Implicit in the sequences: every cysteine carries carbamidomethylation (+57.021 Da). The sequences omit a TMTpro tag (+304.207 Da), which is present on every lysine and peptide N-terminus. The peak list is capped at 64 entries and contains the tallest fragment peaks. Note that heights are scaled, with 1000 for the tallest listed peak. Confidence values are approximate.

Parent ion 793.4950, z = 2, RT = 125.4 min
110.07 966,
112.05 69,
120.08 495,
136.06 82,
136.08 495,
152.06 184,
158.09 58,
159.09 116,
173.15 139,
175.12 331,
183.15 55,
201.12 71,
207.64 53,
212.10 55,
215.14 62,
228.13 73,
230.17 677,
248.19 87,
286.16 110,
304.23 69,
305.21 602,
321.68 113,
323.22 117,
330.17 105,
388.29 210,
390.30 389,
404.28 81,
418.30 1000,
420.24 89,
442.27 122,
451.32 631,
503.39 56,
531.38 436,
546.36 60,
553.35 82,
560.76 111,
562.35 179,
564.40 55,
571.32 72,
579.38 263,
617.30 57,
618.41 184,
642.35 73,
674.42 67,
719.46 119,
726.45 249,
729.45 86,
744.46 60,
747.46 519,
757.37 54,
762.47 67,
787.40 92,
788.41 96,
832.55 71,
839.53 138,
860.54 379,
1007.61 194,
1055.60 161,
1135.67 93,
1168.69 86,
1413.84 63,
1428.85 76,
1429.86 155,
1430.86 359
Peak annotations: b1 = 418.30, y1 = 451.32, cleaved tag = 305.21, b4 = 747.46, F immonium = 120.08, b2 = 531.38, a1 = 390.30, b5 = 860.54, y2 = 579.38, y3 = 726.45, b6 = 1007.61, b3 = 618.41, y2-NH3 = 562.35, y6 = 1055.60, y4 = 839.53, a4 = 719.46, int ISE = 330.17, b7 = 1135.67, y7 = 1168.69, b4-H2O = 729.45, int IS = 201.12, a5 = 832.55, a2 = 503.39
ID: LISELFQK - 99%
Elemental formula: C62[13C]14H126N12[15N]4O19
Theoretical neutral mass: 1584.9736 Da
Precursor error: +1.1 ppm
Explained intensity: 52%
Protein match: Protein polybromo-1 (PBRM1, Q86U86)
Residues: 203-210

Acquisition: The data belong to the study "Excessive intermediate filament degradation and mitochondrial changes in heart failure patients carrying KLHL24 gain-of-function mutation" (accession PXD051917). Organism: Homo sapiens. Protease used: trypsin. Fragment spectra were generated by HCD and measured on Orbitrap Exploris 480.